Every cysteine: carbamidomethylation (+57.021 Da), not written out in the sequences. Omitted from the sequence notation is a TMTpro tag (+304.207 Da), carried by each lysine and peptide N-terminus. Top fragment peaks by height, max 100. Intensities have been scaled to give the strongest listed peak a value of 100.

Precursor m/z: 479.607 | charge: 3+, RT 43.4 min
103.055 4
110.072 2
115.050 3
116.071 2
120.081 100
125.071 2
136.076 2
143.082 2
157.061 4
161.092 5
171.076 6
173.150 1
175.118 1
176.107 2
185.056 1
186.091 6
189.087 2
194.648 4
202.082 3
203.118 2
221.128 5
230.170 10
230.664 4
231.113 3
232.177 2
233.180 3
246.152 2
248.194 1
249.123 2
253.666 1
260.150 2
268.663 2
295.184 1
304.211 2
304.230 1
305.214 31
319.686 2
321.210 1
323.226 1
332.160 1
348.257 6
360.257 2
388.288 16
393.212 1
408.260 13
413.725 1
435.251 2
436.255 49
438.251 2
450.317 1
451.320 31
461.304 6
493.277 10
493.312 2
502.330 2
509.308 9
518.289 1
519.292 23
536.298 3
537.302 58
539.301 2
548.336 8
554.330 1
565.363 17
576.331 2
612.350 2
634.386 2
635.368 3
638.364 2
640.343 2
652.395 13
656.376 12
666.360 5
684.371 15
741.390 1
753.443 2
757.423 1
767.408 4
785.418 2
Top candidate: MTFTSNK - 99%
Mods: only the fixed ones
Backbone bonds with an ion: 6 of 6
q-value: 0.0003
Neutral mass: 1435.799 Da
Stretches of unproven order: none
Ion assignments: 451.320 (y1+) | 565.363 (y2+) | 652.395 (y3+) | 753.443 (y4+) | 436.255 (b1+) | 537.302 (b2+) | 684.371 (b3+) | 785.418 (b4+) | 548.336 (y2-NH3+) | 634.386 (y3-H2O+) | 635.368 (y3-NH3+) | 519.292 (b2-H2O+) | 666.360 (b3-H2O+) | 767.408 (b4-H2O+) | 408.260 (a1+) | 509.308 (a2+) | 656.376 (a3+) | 757.423 (a4+) | 161.092 (internal TS-CO) | 171.076 (internal TS-H2O) | 189.087 (internal TS) | 202.082 (internal SN) | 221.128 (internal TF-CO) | 231.113 (internal TF-H2O) | 249.123 (internal TF) | 120.081 (immonium F) | 305.214 (whole tag)

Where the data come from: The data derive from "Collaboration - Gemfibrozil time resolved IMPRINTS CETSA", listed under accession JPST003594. The sample comes from Homo sapiens. PC3 cells treated with gemfibrozil or DMSO, heat-challenged at several temperatures, soluble proteins digested, TMT16 labelled and pooled per temperature, fractionated offline, analysed on a Q Exactive. The sample: strain: PC3; fraction: 18. Digest: trypsin. Data were collected with HCD fragmentation on Q Exactive.